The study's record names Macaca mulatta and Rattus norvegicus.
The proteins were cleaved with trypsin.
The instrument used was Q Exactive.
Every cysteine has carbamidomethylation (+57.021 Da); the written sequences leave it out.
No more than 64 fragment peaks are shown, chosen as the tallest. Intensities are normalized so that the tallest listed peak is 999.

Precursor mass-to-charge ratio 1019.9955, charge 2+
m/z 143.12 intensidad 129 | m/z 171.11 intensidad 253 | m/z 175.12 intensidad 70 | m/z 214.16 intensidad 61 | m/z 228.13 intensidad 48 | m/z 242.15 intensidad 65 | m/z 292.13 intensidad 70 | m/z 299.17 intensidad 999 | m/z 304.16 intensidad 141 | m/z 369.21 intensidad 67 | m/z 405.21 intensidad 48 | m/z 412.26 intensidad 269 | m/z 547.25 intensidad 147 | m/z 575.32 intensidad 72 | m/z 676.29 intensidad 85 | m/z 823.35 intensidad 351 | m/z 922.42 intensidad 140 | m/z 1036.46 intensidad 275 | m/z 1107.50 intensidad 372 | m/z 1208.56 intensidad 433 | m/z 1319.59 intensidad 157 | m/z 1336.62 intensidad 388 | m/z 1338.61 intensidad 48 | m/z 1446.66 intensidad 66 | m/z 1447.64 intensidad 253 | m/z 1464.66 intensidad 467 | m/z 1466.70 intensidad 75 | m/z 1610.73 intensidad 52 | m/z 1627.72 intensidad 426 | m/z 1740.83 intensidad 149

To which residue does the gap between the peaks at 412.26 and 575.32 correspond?
The residue matching the gap of 163.06 is tyrosine (Y), residue mass 163.06.

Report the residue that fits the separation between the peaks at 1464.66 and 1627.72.
A gap of 163.06 fits tyrosine (Y), residue mass 163.06.

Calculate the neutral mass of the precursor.
A neutral mass of 2037.976 Da follows from (m/z − 1.00728) × 2.

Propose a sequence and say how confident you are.
AVQLYQQTANVFENEER - 0.99

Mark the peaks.
143.12: a2, 171.11: b2, 175.12: y1, 214.16: internal-QL-CO, 228.13: internal-VQ, 242.15: internal-QL, 292.13: internal-YQ, 299.17: b3, 304.16: y2, 405.21: internal-QLY, 412.26: b4, 547.25: y4, 575.32: b5, 676.29: y5, 823.35: y6, 922.42: y7, 1036.46: y8, 1107.50: y9, 1208.56: y10, 1319.59: y11-NH3, 1336.62: y11, 1446.66: y12-H2O, 1447.64: y12-NH3, 1464.66: y12, 1610.73: y13-NH3, 1627.72: y13, 1740.83: y14

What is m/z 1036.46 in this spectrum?
m/z 1036.46: y8, the last 8 residues (NVFENEER), charge 1+.